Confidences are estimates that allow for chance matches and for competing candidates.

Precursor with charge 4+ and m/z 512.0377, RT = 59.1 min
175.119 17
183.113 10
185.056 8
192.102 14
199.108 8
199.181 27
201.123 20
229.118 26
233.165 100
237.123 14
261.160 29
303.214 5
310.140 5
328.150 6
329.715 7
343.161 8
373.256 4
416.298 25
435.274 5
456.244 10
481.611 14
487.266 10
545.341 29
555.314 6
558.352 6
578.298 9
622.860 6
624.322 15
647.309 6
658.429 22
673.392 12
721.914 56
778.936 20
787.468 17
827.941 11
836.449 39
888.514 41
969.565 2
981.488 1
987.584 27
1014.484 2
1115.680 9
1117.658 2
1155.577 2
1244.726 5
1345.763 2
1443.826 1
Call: FLIDNPTEKVTEIELRK
Certainty: confident, 99%
PTMs: none
Formula: C92H153N23O29
Precursor mass error: +0.6 ppm
Backbone bonds with an ion: 14 of 16
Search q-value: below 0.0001
Neutral mass: 2044.122 Da
Peaks accounted for:
* 183.11 = internal VT-H2O
* 199.11 = internal PT
* 201.12 = internal VT
* 229.12 = internal ID
* 233.17 = a2
* 261.16 = b2
* 303.21 = y2
* 310.14 = internal PTE-H2O
* 328.15 = internal PTE
* 329.72 = y5 2+
* 343.16 = internal IDN
* 416.30 = y3
* 456.24 = internal LIDN
* 481.61 = y12 3+
* 545.34 = y4
* 555.31 = internal PTEKV
* 622.86 = y10 2+
* 658.43 = y5
* 673.39 = y11 2+
* 721.91 = y12 2+
* 778.94 = y13 2+
* 787.47 = y6
* 827.94 = y14-NH3 2+
* 836.45 = y14 2+
* 888.51 = y7
* 969.57 = y8-H2O
* 987.58 = y8
* 1115.68 = y9
* 1244.73 = y10
* 1345.76 = y11

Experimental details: This one is from Mus musculus. Sample conditions: material: nuclear extract; extract: GFP-trap immunoprecipitate. Digestion of the proteins employed trypsin. Instrument: Q Exactive HF-X; fragmentation: HCD.